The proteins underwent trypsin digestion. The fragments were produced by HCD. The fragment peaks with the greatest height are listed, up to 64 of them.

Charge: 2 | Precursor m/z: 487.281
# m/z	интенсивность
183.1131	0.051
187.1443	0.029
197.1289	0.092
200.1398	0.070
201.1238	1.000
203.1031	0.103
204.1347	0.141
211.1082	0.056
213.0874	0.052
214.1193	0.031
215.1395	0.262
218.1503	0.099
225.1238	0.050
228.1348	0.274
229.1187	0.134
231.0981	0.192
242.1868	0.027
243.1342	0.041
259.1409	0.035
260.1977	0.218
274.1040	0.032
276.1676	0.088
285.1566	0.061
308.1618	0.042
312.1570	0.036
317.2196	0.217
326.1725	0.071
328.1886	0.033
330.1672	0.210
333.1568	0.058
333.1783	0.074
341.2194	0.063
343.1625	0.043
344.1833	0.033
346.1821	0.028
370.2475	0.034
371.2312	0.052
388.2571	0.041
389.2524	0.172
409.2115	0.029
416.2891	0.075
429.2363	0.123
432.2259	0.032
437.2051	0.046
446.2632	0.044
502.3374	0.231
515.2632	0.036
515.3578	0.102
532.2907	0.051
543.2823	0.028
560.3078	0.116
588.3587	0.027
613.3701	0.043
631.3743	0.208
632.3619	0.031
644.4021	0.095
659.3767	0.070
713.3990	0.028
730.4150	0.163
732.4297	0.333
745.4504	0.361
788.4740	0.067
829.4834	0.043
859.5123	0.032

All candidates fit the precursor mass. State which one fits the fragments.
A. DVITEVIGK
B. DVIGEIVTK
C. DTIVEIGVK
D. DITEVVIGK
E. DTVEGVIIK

Answer: D

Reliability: 99%
Annotation: 201.1238: a2 | 204.1347: y2 | 211.1082: b2-H2O | 229.1187: b2 | 312.1570: b3-H2O | 317.2196: y3 | 328.1886: int. EVV | 330.1672: b3 | 416.2891: y4 | 429.2363: int. TEVV | 515.3578: y5 | 644.4021: y6 | 745.4504: y7
Likely co-fragmented peptide: ELTELLTR (2+, m/z 487.78): 243.1342: b2 | 276.1676: y2 | 344.1833: b3 | 389.2524: y3 | 502.3374: y4 | 732.4297: y6